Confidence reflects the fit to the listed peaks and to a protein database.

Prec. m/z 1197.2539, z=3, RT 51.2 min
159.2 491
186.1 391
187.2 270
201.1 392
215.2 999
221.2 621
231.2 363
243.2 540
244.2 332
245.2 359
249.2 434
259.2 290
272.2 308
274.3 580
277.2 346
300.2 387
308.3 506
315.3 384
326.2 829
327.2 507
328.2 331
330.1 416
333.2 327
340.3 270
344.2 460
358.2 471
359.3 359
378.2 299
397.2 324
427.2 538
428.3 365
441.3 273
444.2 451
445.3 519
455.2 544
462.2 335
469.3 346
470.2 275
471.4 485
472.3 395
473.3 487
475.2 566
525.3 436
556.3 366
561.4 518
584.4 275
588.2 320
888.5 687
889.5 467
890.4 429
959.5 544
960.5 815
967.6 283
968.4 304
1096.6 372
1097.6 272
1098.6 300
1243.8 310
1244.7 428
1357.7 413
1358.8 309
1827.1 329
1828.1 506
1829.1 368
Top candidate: EITFENAEELTEEDLPFLILFHAPDDVESVK
Probability correct: 90%
PTMs: none
Chemical formula: C163H245N35O56
Share of listed intensity explained: 27%
Backbone bonds with an ion: 10 of 30
From protein: Endoplasmic reticulum resident protein 44 isoform X1 (552191, A0A7M7RAP6)
Protein's organism: Apis mellifera
Observed mass: 3588.740 Da
Order not fixed by the main ion series: E1-I2, F4-L15, P16-L20, P24-D26, S29-K31
Labelled peaks: 333.2 = y3; 462.2 = y4; 561.4 = y5; 888.5 = y8; 959.5 = y9; 1096.6 = y10; 1243.8 = y11; 1827.1 = y16; 243.2 = b2; 344.2 = b3; 326.2 = b3-H2O; 473.3 = b4-H2O; 215.2 = a2; 889.5 = y8 isotope; 1097.6 = y10 isotope

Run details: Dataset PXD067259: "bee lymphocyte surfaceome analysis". The sample analysed here came from Apis mellifera. Recorded for this sample: material: hemocytes; extract: cell-surface tryptic shaving peptides. The peptides come from proteins digested with trypsin. Run on Orbitrap Exploris 240, fragmented with HCD. Low-resolution MS/MS; allow 0.5 m/z on fragment masses.